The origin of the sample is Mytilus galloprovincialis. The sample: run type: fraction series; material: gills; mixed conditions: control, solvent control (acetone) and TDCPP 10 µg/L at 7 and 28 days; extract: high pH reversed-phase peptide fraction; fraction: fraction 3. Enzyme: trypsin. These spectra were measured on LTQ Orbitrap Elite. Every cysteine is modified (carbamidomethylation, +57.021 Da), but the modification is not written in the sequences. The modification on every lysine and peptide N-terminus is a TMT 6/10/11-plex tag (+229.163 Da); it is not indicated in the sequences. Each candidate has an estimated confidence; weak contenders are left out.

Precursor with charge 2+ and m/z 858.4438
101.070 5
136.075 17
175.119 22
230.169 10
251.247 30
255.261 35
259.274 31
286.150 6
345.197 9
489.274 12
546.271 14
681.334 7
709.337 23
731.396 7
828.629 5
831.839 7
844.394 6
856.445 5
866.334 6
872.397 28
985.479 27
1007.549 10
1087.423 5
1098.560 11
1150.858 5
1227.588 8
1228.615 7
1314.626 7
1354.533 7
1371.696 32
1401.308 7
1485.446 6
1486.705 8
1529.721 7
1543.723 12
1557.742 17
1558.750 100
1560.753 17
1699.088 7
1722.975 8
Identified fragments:
101.070  Imm-Q
136.075  Imm-Y
175.119  y1
230.169  whole tag
286.150  y2-NH3
345.197  b1
489.274  y4
546.271  b3
681.334  a4
709.337  b4
731.396  y6
872.397  b5
985.479  b6
1007.549  y8
1098.560  b7
1227.588  b8
1314.626  b9
1371.696  y11
Shortlist: {"DSNYYLLESVQR": "very high"}
Modified residues: only the fixed ones
Mass error: +0.1 ppm
Share of listed intensity explained: 43%
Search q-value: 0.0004
Taxon: Mytilus galloprovincialis
Neutral mass: 1714.873 Da
Order not fixed by the main ion series: S2-N3, V10-Q11